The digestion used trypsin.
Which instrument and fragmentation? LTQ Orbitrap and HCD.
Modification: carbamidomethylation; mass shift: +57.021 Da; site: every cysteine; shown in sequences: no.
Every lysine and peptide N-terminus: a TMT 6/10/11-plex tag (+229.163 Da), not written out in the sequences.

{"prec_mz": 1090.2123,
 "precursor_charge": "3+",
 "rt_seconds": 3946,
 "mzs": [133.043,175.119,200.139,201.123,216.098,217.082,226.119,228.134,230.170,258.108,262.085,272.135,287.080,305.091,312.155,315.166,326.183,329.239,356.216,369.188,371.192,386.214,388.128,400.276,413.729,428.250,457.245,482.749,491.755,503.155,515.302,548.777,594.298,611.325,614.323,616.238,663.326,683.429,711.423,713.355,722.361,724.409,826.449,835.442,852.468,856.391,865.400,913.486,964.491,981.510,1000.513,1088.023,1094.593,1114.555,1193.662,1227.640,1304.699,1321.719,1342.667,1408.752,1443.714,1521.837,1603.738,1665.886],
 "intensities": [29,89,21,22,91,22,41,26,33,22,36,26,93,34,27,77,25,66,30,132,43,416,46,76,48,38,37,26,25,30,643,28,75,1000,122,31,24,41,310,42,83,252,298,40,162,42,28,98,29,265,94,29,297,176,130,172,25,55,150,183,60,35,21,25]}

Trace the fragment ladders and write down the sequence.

Given a precursor m/z of 1090.2123 and a charge of 3+, the neutral mass equals 3267.615 Da.

We read the y series from the C-terminus, starting from water plus a proton (19.018):
y1 175.119: +156.101 = R
y3 386.214: +211.095 = possibly N + P (order not shown)
y5 611.325: +225.111 = possibly P + Q (order not shown)
y6 724.409: +113.084 = L/I
y7 852.468: +128.059 = Q
y8 981.510: +129.042 = E
y9 1094.593: +113.083 = L/I
y10 1193.662: +99.069 = V
y11 1321.719: +128.057 = Q
y12 1408.752: +87.033 = S
y13 1521.837: +113.085 = L/I
y15 1665.886: +144.049 = possibly G + S (order not shown)
The last y ion falls 1602.74 short of MH+, which corresponds to a gap, left open

Reading the b ions from the N-terminus, with a proton (1.007) as the start:
b1 329.239: +328.232 = V with the terminal +229.16
b2 400.276: +71.037 = A
b3 515.302: +115.026 = D
b5 711.423: +196.121 = possibly P + V (order not shown)
b6 826.449: +115.026 = D
b7 913.486: +87.037 = S
b8 1000.513: +87.027 = S
b9 1114.555: +114.042 = N
b10 1227.640: +113.085 = L/I
b11 1342.667: +115.027 = D
b12 1443.714: +101.047 = T
b13 1603.738: +160.024 = C(+57.02)

What the steps support is VAD[196.121]DSSNLDTC[144.049]LSQVLEQL[225.111][211.095]R; they leave the rest open. L is written for L/I.

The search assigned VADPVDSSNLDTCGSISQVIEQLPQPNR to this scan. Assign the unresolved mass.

PV weighs 196.121, for the gap of 196.121.
GS weighs 144.053, for the gap of 144.049.
PQ weighs 225.111, for the gap of 225.111.
PN weighs 211.096, for the gap of 211.095.
The peptide's calculated mass is 3267.624 Da.

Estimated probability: 99%
Interpreted peaks:
C(cam) immonium	133.043
y1	175.119
int(NL-CO)	200.139
int(SI)	201.123
int(SQ)	216.098
int(DT)	217.082
int(PQ)	226.119
int(NL)	228.134
whole tag	230.170
int(EQ)	258.108
int(TC)	262.085
y2-NH3	272.135
int(CGS-H2O)	287.080
int(CGS)	305.091
int(DPV)	312.155
int(SNL)	315.166
b1	329.239
y3-NH3	369.188
int(IEQ)	371.192
y3	386.214
b2	400.276
int(ISQV)	428.250
y8-NH3^2+	482.749
b3	515.302
y5-NH3	594.298
y5	611.325
a5	683.429
b5	711.423
y6	724.409
b6	826.449
y7-NH3	835.442
y7	852.468
b7	913.486
y8-NH3	964.491
y8	981.510
b8	1000.513
y9	1094.593
b9	1114.555
y10	1193.662
b10	1227.640
y11-NH3	1304.699
y11	1321.719
b11	1342.667
y12	1408.752
b12	1443.714
y13	1521.837
b13	1603.738
y15	1665.886